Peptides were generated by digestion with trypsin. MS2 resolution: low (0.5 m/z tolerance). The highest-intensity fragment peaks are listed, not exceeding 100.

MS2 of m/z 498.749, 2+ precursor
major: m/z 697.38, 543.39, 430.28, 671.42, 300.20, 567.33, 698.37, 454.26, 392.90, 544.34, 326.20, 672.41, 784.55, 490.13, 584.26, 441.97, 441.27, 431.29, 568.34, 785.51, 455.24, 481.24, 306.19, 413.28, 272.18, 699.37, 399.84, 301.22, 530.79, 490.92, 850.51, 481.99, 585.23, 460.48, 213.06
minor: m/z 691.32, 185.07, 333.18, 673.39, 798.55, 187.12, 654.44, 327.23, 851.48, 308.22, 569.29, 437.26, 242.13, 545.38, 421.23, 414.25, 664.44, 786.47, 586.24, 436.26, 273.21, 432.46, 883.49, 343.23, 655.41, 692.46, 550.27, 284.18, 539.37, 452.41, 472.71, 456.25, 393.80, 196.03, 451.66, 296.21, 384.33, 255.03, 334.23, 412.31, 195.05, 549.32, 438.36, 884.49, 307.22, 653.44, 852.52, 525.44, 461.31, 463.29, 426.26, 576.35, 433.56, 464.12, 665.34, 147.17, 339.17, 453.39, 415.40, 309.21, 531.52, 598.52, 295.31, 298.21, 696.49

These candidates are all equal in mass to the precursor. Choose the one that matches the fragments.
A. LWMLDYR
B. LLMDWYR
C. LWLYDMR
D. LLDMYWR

Best fit: C
Per candidate, the matched b and y ions number 7 for A, 2 for B, 10 for C and 3 for D.

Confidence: high
Ion assignments:
* 697.38 = y5
* 300.20 = b2
* 698.37 = y5 isotope
* 584.26 = y4
* 306.19 = y2
* 413.28 = b3
* 272.18 = a2
* 585.23 = y4 isotope
* 691.32 = b5
* 421.23 = y3
* 414.25 = b3 isotope
* 883.49 = y6
* 692.46 = b5 isotope
* 884.49 = y6 isotope
* 576.35 = b4